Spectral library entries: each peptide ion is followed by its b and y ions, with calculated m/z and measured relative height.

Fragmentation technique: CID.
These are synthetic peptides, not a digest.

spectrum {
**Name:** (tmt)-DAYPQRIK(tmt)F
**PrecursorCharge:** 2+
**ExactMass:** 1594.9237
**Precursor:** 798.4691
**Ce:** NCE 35
n  M/Z  RA  annotation
1  345.197  70  b1
2  416.234  60  b2
3  509.324  50  y6^2
4  523.344  40  y2
5  579.298  90  b3
6  590.856  20  y7^2
7  626.374  999  y8^2
8  636.428  40  y3
9  715.930  100  b8^2
10  960.510  20  b6
11  1017.641  140  y6
12  1073.594  10  b7
13  1180.704  30  y7
14  1251.741  80  y8
}

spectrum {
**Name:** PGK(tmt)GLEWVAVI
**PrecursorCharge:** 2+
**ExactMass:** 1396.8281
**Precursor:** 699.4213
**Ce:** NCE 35
n  M/Z  RA  annotation
1  341.726  10  b5^2
2  406.247  50  b6^2
3  499.287  130  b7^2
4  512.339  100  b3
5  548.821  340  b8^2
6  569.361  50  b4
7  584.340  999  b9^2
8  587.355  20  y5
9  633.874  789  b10^2
10  650.895  20  y10^2
11  682.445  80  b5
12  811.488  90  b6
13  997.567  20  b7
14  1096.635  10  b8
15  1167.672  10  b9
16  1243.761  10  y9
}

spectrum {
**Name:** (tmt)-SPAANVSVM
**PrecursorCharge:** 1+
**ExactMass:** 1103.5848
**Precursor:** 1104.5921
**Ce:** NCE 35
n  M/Z  RA  annotation
1  317.202  40  b1
2  485.292  140  b3
3  556.329  230  b4
4  670.372  749  b5
5  769.441  949  b6
6  788.397  280  y8
7  856.473  919  b7
8  955.541  999  b8
}